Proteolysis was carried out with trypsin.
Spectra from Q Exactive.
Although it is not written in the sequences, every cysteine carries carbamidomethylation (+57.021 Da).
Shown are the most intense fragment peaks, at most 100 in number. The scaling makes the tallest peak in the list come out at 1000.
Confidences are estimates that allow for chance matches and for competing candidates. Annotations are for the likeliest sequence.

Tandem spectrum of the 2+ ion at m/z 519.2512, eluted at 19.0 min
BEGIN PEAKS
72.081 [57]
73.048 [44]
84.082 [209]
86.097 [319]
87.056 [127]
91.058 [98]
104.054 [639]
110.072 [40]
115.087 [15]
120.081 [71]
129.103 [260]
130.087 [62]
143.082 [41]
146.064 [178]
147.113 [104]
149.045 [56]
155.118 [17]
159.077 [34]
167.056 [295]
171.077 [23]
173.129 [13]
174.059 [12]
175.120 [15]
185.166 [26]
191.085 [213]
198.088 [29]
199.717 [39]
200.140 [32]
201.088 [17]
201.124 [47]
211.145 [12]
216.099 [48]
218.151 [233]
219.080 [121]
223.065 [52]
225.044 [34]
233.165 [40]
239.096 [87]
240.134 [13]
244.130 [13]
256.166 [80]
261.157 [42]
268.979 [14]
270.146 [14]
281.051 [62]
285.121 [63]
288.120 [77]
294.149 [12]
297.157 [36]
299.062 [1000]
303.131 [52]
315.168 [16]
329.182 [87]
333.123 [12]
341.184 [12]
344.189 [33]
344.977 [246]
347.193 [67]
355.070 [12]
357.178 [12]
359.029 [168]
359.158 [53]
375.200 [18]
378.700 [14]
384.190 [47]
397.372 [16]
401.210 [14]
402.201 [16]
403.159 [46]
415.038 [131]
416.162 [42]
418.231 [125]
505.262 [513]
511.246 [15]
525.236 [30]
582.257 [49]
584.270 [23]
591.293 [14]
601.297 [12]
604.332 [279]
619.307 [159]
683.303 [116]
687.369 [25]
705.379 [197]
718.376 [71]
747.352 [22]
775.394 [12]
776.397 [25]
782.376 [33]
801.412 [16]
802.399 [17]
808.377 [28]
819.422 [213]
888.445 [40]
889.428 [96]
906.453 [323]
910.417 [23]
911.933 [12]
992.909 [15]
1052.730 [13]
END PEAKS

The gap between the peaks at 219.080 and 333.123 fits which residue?
The spacing comes out at 114.043. That corresponds to asparagine (N), residue mass 114.043.

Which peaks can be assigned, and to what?
imm. M = 104.054 | y5 = 505.262 | y9 = 906.453 | y6 = 604.332 | y1-H2O = 129.103 | y2 = 218.151 | a2 = 191.085 | y8 = 819.422 | imm. K-NH3 = 84.082 | y7 = 705.379 | imm. N = 87.056 | y4 = 418.231 | b2 = 219.080 | y1 = 147.113 | y9-NH3 = 889.428 | y3-H2O = 329.182 | internal SAE = 288.120 | y3 = 347.193 | internal SNT-H2O = 285.121 | y1-NH3 = 130.087 | imm. V = 72.081 | internal SAEA = 359.158 | internal SNT = 303.131 | internal NT = 216.099 | y2-NH3 = 201.124 | b4-H2O = 416.162 | y9-H2O = 888.445 | internal NTV-H2O = 297.157 | internal SA = 159.077 | y7-H2O^2 = 344.189 | y2-H2O = 200.140 | internal NT-H2O = 198.088 | y7-H2O = 687.369 | internal AE = 201.088 | y8-NH3 = 802.399 | internal SNTV = 402.201 | internal NTV = 315.168 | y8-H2O = 801.412 | y5-H2O^2 = 244.130 | b3 = 333.123

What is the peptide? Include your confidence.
{"MSNTVSAEAK": "very high, 99%"}

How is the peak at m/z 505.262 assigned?
m/z 505.262 corresponds to y5, i.e. the last 5 residues (SAEAK), charge 1+.

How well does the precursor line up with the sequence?
The deviation from the calculated m/z of 519.2502 is +1.9 ppm.

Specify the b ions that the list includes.
b2 and b3.